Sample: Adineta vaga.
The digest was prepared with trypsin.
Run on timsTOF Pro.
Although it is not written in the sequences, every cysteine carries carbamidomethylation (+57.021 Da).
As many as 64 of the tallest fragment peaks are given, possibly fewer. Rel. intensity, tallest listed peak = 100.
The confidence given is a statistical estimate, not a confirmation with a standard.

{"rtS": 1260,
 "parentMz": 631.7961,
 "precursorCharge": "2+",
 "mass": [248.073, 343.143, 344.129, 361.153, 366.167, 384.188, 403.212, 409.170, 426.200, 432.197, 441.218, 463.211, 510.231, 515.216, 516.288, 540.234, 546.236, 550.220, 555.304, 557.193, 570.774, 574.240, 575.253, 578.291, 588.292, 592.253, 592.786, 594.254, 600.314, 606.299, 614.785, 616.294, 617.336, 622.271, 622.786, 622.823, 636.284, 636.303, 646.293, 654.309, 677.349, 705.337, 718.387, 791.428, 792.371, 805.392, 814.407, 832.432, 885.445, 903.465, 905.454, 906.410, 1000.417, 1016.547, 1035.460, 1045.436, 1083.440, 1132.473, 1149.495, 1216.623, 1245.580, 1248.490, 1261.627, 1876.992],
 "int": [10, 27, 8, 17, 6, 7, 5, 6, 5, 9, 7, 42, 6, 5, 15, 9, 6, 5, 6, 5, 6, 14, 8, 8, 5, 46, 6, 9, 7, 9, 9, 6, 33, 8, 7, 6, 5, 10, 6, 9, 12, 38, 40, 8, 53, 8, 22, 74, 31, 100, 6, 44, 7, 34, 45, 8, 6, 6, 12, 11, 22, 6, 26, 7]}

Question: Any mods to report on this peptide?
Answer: No, nothing to report.

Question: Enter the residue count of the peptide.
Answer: Its length is 10 residues.

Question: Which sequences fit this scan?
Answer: LNENSLEQCR
ID confidence: near certain

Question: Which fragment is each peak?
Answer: 463.211 [y3]; 574.240 [y4-H2O]; 575.253 [y9(2+)]; 592.253 [y4]; 622.786 [precursor-H2O(2+)]; 654.309 [b6-NH3]; 705.337 [y5]; 792.371 [y6]; 906.410 [y7]; 1035.460 [y8]; 1132.473 [y9-NH3]; 1149.495 [y9]